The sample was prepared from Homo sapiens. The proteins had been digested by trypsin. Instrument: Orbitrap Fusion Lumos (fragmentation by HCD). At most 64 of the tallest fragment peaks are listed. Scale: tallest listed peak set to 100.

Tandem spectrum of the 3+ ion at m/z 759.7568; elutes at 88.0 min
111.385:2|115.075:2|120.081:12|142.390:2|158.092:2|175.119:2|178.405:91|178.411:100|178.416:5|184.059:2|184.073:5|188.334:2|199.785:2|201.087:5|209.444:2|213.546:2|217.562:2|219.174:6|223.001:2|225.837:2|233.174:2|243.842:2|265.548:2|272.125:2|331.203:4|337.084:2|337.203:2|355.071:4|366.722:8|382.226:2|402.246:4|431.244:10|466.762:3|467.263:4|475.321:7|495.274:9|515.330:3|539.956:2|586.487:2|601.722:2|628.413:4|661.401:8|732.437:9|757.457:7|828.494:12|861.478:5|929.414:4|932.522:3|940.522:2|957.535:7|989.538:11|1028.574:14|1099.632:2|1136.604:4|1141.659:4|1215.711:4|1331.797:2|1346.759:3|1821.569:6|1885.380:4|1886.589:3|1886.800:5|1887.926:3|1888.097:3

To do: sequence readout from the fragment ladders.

Precursor m/z 759.7568, charge 3+, neutral mass 2276.249 Da.

y-ion series, C-terminus onward, starting at 19.018 (water plus a proton):
y1 175.119: +156.101 = R
y3 402.246: +227.127 = a gap that fits A + R, or L/I + N, or Q + V (order open)
y4 515.330: +113.084 = L/I
y5 628.413: +113.083 = L/I
y6 757.457: +129.044 = E
y7 828.494: +71.037 = A
y8 957.535: +129.041 = E
y9 1028.574: +71.039 = A
y10 1141.659: +113.085 = L/I
Gap from the last y ion to MH+: 1135.60 = residues not identified by this step

Take a proton (1.007) as the start and read the b series from the N-terminus:
b2 475.321: +474.314 = a gap that fits A + V, or G + L/I, after taking off the terminal +304.21 (order open)
b3 661.401: +186.080 = W
b4 732.437: +71.036 = A
b5 861.478: +129.041 = E
b6 932.522: +71.044 = A
b7 989.538: +57.016 = G
b8 1136.604: +147.066 = F

Together the steps give [gap 474.314]WAEAGFLAEAELL[gap 227.127]R, with each open stretch written as its mass. Read L as L or I.

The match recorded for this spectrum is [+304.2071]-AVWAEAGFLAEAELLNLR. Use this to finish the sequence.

[+304.2071]-AV weighs 474.313, for the gap of 474.314.
NL weighs 227.127, for the gap of 227.127.
The whole peptide comes to 2276.249 Da, against 2276.249 measured.

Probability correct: 99%
Interpreted peaks: 120.08 -> imm(F) | 158.09 -> y1-NH3 | 175.12 -> y1 | 272.13 -> internal AEA | 402.25 -> y3 | 475.32 -> b2 | 515.33 -> y4 | 628.41 -> y5 | 661.40 -> b3 | 732.44 -> b4 | 757.46 -> y6 | 828.49 -> y7 | 861.48 -> b5 | 932.52 -> b6 | 957.54 -> y8 | 989.54 -> b7 | 1028.57 -> y9 | 1136.60 -> b8 | 1141.66 -> y10